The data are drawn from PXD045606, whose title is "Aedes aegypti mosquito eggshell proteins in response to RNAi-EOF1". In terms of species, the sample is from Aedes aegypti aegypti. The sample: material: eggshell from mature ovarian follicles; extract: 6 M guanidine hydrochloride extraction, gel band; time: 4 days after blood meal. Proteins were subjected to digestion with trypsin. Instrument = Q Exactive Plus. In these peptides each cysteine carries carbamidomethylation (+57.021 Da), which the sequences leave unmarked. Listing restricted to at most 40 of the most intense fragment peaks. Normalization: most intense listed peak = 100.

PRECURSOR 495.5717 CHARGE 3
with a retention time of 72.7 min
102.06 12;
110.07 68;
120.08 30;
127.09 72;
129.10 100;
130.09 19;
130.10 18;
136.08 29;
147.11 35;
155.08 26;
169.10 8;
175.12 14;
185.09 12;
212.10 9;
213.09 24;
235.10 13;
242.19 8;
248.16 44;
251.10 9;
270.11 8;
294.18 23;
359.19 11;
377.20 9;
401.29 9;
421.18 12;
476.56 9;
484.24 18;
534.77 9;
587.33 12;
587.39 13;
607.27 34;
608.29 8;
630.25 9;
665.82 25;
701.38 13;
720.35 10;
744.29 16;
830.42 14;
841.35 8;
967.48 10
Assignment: GPDFTHENPLETK (confidence 0.99)
Mods: none | Molecular formula: C65H97N17O23 | Monoisotopic mass: 1483.6943 Da | Mass error: -0.7 ppm | Explained intensity: 74% | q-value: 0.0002 | Order not fixed by the main ion series: P9-L10
Identified fragments:
102.06: imm. E
110.07: imm. H
120.08: imm. F
127.09: a2
129.10: y1-H2O
130.09: y1-NH3
147.11: y1
155.08: b2
185.09: internal PD-CO
212.10: internal NP
213.09: internal PD
248.16: y2
270.11: b3
294.18: y5++
359.19: y3-H2O
377.20: y3
476.56: y12+++
484.24: y8++
534.77: y9++
587.33: y5
665.82: y11++
701.38: y6
830.42: y7
967.48: y8